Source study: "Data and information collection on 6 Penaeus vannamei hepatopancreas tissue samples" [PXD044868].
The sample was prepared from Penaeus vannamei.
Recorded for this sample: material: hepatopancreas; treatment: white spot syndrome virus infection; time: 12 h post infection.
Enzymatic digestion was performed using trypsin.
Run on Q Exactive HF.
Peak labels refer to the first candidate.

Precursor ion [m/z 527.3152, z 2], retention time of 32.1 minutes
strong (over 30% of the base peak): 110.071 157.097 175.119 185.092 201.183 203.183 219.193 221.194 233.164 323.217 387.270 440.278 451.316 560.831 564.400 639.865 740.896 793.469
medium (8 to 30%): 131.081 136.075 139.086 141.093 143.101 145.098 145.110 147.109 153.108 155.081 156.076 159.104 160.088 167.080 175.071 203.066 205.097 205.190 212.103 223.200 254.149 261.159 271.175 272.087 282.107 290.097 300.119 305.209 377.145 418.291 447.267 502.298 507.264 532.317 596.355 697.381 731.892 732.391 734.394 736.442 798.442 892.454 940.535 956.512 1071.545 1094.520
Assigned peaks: a2 at 233.164 | y1 at 451.316 | y5 at 793.469 | y2 at 564.400 | b2 at 261.159 | y4 at 736.442 | cleaved tag at 305.209 | y6 at 940.535
Assignment: IFGGDIK[iTRAQ8plex] (98%)
Modified residues: an iTRAQ 8-plex tag on K7
Share of listed intensity explained: 19%
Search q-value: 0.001
Precursor neutral mass: 1052.616 Da